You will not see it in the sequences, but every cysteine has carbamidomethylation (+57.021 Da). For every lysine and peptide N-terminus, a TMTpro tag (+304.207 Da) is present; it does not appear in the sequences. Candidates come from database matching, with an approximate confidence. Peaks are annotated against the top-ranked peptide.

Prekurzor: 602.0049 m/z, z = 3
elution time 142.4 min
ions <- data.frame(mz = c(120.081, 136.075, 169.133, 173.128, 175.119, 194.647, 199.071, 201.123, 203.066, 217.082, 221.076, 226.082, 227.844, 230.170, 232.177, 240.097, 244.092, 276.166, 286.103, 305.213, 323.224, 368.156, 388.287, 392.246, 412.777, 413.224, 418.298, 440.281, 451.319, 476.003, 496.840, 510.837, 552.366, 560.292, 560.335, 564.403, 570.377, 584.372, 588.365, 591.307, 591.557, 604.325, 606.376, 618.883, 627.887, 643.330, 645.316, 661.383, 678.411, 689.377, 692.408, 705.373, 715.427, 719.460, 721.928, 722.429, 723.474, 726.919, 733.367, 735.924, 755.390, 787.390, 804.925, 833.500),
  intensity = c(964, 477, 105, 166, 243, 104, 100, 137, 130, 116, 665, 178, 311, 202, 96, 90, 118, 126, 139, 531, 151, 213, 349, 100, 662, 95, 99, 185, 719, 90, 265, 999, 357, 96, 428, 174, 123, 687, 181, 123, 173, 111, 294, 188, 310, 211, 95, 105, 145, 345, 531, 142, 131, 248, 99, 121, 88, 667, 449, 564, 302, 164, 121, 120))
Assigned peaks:
221.076	y2 +SD
392.246	b1 +S
412.777	b2^2 +K
510.837	b4^2 +PV
584.372	b5^2 +F
627.887	b6^2 +S
692.408	b7^2 +E
735.924	b8^2 +S
203.066	y2-H2O
618.883	b6-H2O^2
726.919	b8-H2O^2
120.081	immonium F
305.213	cleaved tag
Interpretation: SKPVFSESLSD, probability 99%
Modified residues: only the fixed ones
Elemental formula: C68[13C]14H132N14[15N]4O26
Error: +1.0 ppm
Explained intensity: 42%
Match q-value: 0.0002
Looks chimeric with: LTSLNEEYTK [z=3] - y1 451.319, y2 552.366, b3 606.376, y3 715.427, b4 719.460, b5 833.500

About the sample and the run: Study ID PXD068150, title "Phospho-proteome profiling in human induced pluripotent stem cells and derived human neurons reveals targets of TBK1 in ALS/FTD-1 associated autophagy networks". The specimen is from Homo sapiens. Sample details: method: TMTpro 18-plex, Orbitrap HCD MS2. Digestion enzyme: trypsin. Fragmentation method: HCD.